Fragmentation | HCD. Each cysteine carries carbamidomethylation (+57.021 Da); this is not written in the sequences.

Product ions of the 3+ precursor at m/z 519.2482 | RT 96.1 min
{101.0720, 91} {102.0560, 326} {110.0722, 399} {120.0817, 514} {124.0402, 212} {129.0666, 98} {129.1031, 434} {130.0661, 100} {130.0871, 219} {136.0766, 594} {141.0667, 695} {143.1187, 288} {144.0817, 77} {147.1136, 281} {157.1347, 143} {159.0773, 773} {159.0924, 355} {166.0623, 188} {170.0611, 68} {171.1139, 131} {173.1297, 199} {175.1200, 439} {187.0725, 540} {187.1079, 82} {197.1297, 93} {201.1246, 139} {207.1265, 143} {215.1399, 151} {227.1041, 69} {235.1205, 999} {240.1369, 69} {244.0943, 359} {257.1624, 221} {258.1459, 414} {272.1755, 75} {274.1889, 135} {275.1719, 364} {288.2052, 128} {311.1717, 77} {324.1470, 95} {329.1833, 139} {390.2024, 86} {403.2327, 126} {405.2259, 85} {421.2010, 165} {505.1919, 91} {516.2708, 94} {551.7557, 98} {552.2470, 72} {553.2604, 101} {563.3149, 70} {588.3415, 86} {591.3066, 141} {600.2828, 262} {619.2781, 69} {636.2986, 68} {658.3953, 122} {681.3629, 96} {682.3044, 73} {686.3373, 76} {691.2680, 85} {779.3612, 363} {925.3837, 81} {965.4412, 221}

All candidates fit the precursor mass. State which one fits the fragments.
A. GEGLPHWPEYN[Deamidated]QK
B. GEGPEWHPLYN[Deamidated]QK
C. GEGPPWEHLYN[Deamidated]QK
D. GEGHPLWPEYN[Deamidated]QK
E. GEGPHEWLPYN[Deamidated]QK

Pick A, GEGLPHWPEYN[Deamidated]QK. In terms of matched b and y ions, the counts are 11 for A, 6 for B, 6 for C, 9 for D and 6 for E.

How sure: secure, 99%
Explained peaks: immonium Q 101.0720 | immonium E 102.0560 | immonium H 110.0722 | y1-H2O+ 129.1031 | y1-NH3+ 130.0871 | immonium Y 136.0766 | internal GL-CO 143.1187 | y1+ 147.1136 | a2+ 159.0773 | immonium W 159.0924 | internal GL 171.1139 | b2+ 187.0725 | internal PH-CO 207.1265 | internal PE 227.1041 | internal PH 235.1205 | b3+ 244.0943 | y2-H2O+ 257.1624 | y2-NH3+ 258.1459 | y2+ 275.1719 | internal HW 324.1470 | y3+ 390.2024 | internal GLPH 405.2259 | internal PHW 421.2010 | internal PEYN[Deamidated] 505.1919 | y8++ 551.7557 | y4+ 553.2604 | y9++ 600.2828 | y5+ 682.3044 | y6+ 779.3612 | y7+ 965.4412